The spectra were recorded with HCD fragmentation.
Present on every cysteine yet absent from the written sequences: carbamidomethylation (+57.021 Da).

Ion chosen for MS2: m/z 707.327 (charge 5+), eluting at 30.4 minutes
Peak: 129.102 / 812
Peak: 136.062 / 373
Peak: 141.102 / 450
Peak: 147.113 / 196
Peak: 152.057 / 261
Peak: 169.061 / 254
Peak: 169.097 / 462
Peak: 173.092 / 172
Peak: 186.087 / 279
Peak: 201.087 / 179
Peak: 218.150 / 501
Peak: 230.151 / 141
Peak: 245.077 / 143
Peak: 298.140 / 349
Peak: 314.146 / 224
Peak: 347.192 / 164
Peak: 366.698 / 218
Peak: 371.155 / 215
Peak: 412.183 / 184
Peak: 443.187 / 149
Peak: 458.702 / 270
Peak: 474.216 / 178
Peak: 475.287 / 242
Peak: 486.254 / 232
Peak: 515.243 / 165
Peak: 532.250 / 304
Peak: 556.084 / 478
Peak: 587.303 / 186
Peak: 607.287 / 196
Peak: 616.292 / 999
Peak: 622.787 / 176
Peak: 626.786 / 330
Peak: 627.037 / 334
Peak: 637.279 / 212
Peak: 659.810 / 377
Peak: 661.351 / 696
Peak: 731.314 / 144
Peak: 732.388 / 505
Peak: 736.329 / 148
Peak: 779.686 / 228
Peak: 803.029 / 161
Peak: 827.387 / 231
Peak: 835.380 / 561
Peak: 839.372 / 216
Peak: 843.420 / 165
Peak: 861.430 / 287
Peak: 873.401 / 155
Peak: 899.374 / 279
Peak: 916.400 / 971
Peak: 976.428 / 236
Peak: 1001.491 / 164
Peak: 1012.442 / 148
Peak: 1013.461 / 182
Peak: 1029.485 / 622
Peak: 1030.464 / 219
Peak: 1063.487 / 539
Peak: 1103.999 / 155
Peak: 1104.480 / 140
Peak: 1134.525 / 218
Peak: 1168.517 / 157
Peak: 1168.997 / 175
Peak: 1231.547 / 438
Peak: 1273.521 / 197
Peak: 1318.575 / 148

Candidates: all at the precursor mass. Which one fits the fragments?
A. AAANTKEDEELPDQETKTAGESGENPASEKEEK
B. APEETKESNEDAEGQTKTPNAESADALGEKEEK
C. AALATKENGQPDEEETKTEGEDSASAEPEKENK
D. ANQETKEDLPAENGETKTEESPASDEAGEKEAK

Chosen: D (ANQETKEDLPAENGETKTEESPASDEAGEKEAK).

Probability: 99%
Fragment annotation:
  129.10 y1-H2O
  141.10 internal PA-CO
  147.11 y1
  169.06 b2-NH3
  169.10 internal PA
  173.09 internal AE-CO
  186.09 b2
  201.09 internal AE
  218.15 y2
  230.15 internal TK
  245.08 internal ED
  298.14 internal PAE
  314.15 b3
  347.19 y3
  366.70 y7++
  371.16 internal PASD
  412.18 internal PAEN
  443.19 b4
  458.70 b8++
  474.22 internal TKED
  475.29 y4
  486.25 internal KEDL
  515.24 b9++
  532.25 y10++
  587.30 y5-NH3
  607.29 y12-H2O++
  616.29 y12++
  659.81 y13++
  661.35 y6
  732.39 y7
  736.33 y21+++
  803.03 y23+++
  835.38 y24+++
  839.37 y16++
  843.42 y8-H2O
  861.43 y8
  899.37 b8-NH3
  916.40 b8
  1001.49 a9
  1029.49 b9
  1063.49 y10
  1104.00 y21++
  1134.53 y11
  1168.52 y22++